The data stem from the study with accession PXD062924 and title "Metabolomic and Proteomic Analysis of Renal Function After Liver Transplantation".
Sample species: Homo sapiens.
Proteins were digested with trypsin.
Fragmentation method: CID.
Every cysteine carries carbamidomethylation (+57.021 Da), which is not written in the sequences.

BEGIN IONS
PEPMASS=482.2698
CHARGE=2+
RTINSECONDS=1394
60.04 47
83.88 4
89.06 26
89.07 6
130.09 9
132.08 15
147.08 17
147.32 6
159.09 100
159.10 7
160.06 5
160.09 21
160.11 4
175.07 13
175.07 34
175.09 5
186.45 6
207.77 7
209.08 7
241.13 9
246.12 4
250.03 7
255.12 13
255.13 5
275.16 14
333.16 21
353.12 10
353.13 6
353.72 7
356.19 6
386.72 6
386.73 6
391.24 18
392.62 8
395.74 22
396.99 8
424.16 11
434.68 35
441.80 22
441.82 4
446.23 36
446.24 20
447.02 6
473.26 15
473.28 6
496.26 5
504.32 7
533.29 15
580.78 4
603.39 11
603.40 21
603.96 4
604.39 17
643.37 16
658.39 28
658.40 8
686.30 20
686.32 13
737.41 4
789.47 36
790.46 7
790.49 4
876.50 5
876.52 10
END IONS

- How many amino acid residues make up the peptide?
  8 amino acid residues.

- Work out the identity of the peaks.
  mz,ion
60.04,a1
130.09,y1-NH3
147.08,a2
159.09,immonium W
175.07,b2
333.16,a3
386.72,y6-NH3++
391.24,y3
473.26,parent-H2O++
504.32,y4
603.39,y5
789.47,y6
876.50,y7

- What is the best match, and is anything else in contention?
  SSWVLLMK (98%)

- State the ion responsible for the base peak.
  m/z 159.09: immonium W, the immonium ion of tryptophan.